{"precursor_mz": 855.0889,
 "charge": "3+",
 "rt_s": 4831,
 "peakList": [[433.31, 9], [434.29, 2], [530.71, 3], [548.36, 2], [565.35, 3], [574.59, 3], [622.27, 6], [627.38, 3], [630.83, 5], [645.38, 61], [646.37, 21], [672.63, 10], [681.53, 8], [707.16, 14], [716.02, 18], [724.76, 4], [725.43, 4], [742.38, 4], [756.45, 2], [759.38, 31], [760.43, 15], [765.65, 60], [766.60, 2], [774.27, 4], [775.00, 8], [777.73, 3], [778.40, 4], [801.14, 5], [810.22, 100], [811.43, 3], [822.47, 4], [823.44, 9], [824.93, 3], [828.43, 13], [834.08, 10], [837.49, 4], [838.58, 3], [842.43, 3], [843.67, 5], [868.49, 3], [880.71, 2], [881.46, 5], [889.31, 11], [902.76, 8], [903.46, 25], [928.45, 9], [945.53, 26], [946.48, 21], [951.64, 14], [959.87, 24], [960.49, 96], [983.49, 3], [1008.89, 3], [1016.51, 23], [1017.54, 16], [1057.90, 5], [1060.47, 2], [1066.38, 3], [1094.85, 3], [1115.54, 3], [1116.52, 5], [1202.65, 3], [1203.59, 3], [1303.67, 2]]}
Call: [TMT6plex]-M[Oxidation]SQSHEDSLTSVAWNPDGK[TMT6plex]
How sure: high, 99%
Modifications: a TMT 6/10/11-plex tag on the N-terminus, oxidation on M1 and a TMT 6/10/11-plex tag on K19
Chemical formula: C103[13C]8H173N27[15N]2O38S
Theoretical neutral mass: 2562.2426 Da
Share of listed intensity explained: 59%
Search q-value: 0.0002
Source protein: WD repeat-containing protein 26 (WDR26, Q9H7D7)
Taxon: Homo sapiens
Neutral mass: 2562.245 Da
Order not shown by the fragments: M1-D7, S8-L9, G18-K19
Peak annotations: {"433.31": "y(2)", "548.36": "y(3)", "645.38": "y(4)", "759.38": "y(5)", "945.53": "y(6)", "1016.51": "y(7)", "1115.54": "y(8)", "1202.65": "y(9)", "1303.67": "y(10)", "1060.47": "b(7)", "530.71": "b(7)(2+)", "630.83": "b(9)(2+)", "681.53": "b(10)(2+)", "774.27": "b(12)(2+)", "902.76": "b(14)(2+)", "959.87": "b(15)(2+)", "627.38": "y(4)-H2O", "742.38": "y(5)-NH3", "716.02": "b(11)-H2O(2+)", "765.65": "b(12)-H2O(2+)", "810.22": "y(13)(2+) or b(13)(2+)", "928.45": "b(6)-NH3 or y(6)-NH3", "434.29": "y(2) isotope", "646.37": "y(4) isotope", "760.43": "y(5) isotope", "1017.54": "y(7) isotope", "1203.59": "y(9) isotope"}

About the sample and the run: organism=Homo sapiens. enzyme=trypsin. For these measurements the instrument was Orbitrap Fusion Lumos and fragmentation was done by CID. The fragment scans are low resolution (about ±0.5 m/z).